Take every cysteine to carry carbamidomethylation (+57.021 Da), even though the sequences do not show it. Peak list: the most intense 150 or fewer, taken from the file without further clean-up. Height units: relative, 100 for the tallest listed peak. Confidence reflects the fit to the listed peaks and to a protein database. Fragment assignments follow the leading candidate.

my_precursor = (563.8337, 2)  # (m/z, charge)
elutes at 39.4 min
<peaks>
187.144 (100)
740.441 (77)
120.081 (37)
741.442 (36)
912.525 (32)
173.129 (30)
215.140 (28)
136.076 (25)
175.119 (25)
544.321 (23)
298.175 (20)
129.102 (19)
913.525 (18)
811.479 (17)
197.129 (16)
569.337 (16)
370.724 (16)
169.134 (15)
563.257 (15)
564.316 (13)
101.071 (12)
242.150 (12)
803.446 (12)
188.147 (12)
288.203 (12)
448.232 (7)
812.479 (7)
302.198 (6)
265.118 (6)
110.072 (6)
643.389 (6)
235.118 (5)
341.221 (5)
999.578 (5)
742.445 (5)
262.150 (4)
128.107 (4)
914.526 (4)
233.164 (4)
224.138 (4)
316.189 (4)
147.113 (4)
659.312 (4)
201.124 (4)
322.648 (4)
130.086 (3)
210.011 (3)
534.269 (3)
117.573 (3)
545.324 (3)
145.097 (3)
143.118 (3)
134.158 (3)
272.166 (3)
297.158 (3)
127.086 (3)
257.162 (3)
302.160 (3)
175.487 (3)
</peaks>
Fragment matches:
175.119  y1
544.321  y5
643.389  y6
740.441  y7
370.724  y7^2+
811.479  y8
912.525  y9
215.140  b2
316.189  b3
257.162  y2-NH3
197.129  b2-H2O
298.175  b3-H2O
187.144  a2
188.147  a2 iso1
545.324  y5 iso1
741.442  y7 iso1
742.445  y7 iso2
812.479  y8 iso1
913.525  y9 iso1
914.526  y9 iso2
Shortlist:
  TLTAPVGVNVR (secure, 99%)
Mods: none
Molecular formula: C49H87N15O15
Explained intensity: 58%
Bonds covered: 6 of 10
Order not shown by the fragments: T1-L2, G7-V10

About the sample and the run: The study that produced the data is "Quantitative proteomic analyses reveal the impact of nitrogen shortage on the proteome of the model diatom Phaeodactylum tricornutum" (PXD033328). Taxonomy: Phaeodactylum tricornutum. Sample conditions: strain: Pt1 CCMP2561; material: cells; time: 7 days. The peptides come from proteins digested with trypsin. Tandem mass spectra were obtained on Q Exactive HF by means of HCD fragmentation.